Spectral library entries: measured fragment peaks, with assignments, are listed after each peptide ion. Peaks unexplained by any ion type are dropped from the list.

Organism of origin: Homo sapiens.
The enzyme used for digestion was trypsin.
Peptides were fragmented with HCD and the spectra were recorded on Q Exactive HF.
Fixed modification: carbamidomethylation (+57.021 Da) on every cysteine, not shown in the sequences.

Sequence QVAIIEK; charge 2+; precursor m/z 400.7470
[129.102,67%] <y(1)-H2O>
[130.086,49%] <y(1)-NH3>
[147.113,100%] <y(1)>
[200.139,39%] <a(2)>
[210.123,20%] <b(2)-H2O>
[258.145,57%] <y(2)-H2O>
[276.155,64%] <y(2)>
[281.161,30%] <b(3)-H2O>
[389.240,82%] <y(3)>
[391.742,48%] <precursor-H2O^2>
[394.245,45%] <b(4)-H2O>
[502.324,24%] <y(4)>
[507.327,15%] <b(5)-H2O>
[573.361,59%] <y(5)>
Match confidence: 99%

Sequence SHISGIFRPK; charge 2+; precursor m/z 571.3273
[120.081,15%] <Imm-F>
[129.102,22%] <y(1)-H2O>
[130.086,7%] <y(1)-NH3>
[147.113,14%] <y(1)>
[173.128,5%] <internal-IS-CO>
[197.103,14%] <a(2)>
[201.123,3%] <internal-IS>
[207.088,4%] <b(2)-H2O>
[223.155,4%] <internal-HI-CO>
[225.098,100%] <b(2)>
[226.155,4%] <y(2)-H2O>
[244.165,25%] <y(2)>
[251.150,5%] <internal-HI>
[258.145,3%] <internal-ISG>
[320.172,3%] <b(3)-H2O>
[338.182,22%] <b(3)>
[527.811,6%] <y(9)^2>
[547.334,4%] <y(4)>
[717.440,13%] <y(6)>
[787.445,4%] <y(7)-NH3>
[804.472,59%] <y(7)>
[900.533,5%] <y(8)-NH3>
[917.556,52%] <y(8)>
Match confidence: 99%

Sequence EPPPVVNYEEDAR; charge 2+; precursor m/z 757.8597
[136.076,22%] <Imm-Y>
[157.108,6%] <y(1)-H2O>
[158.092,10%] <y(1)-NH3>
[169.134,18%] <internal-PV-CO>
[175.119,94%] <y(1)>
[195.113,9%] <internal-PP>
[197.129,12%] <internal-PV>
[199.108,45%] <a(2)>
[209.092,44%] <b(2)-H2O>
[227.102,30%] <b(2)>
[246.156,73%] <y(2)>
[294.181,24%] <internal-PPV>
[306.144,15%] <b(3)-H2O>
[393.250,9%] <internal-PPVV>
[490.226,7%] <y(4)>
[502.265,11%] <b(5)-H2O>
[507.290,6%] <internal-PPVVN>
[596.286,14%] <y(10)^2>
[619.266,10%] <y(5)>
[644.812,100%] <y(11)^2>
[693.338,13%] <y(12)^2>
[782.332,14%] <y(6)>
[896.373,47%] <y(7)>
[995.443,59%] <y(8)>
[1094.521,12%] <y(9)>
[1191.562,73%] <y(10)>
[1288.619,77%] <y(11)>
Match confidence: 99%